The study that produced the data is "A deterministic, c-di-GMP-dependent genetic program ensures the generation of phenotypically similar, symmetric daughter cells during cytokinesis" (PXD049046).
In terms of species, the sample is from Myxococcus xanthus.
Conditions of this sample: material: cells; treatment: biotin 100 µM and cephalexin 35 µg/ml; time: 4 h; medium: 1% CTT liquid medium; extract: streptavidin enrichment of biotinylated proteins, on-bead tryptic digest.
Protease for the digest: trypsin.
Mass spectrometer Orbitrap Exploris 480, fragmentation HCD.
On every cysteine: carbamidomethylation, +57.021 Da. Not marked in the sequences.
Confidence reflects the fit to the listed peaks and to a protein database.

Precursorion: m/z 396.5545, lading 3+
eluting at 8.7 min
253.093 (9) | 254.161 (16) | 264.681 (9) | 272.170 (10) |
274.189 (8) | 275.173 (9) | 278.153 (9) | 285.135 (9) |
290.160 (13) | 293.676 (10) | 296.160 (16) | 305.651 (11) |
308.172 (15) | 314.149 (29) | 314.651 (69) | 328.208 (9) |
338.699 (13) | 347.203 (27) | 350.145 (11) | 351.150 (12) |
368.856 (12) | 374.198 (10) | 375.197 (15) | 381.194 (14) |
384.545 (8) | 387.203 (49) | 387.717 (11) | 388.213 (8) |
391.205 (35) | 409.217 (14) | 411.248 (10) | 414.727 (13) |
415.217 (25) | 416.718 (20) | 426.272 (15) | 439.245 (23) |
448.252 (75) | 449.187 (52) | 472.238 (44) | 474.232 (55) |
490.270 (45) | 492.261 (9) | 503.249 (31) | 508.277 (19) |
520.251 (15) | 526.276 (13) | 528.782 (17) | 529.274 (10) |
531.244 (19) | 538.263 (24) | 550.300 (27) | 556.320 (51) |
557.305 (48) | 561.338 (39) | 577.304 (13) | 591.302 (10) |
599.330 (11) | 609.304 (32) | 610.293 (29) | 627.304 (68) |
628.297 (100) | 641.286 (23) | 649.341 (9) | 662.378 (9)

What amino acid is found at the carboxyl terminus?
It is arginine (R).

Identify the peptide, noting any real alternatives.
RPGQSTITTAR (confidence 0.99)

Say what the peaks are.
347.203 = y3 | 448.252 = y4 | 561.338 = y5 | 662.378 = y6 | 254.161 = b2 | 439.245 = b4 | 526.276 = b5 | 272.170 = y5-H2O(2+) | 609.304 = b6-H2O | 610.293 = b6-NH3 | 305.651 = b6-NH3(2+) | 411.248 = a4
Apparently also in the isolation window: HAVTEASPM[+15.9949]VK (3+, m/z 395.87): 308.172 = b3 | 409.217 = b4 | 490.270 = y4 | 538.263 = b5 | 577.304 = y5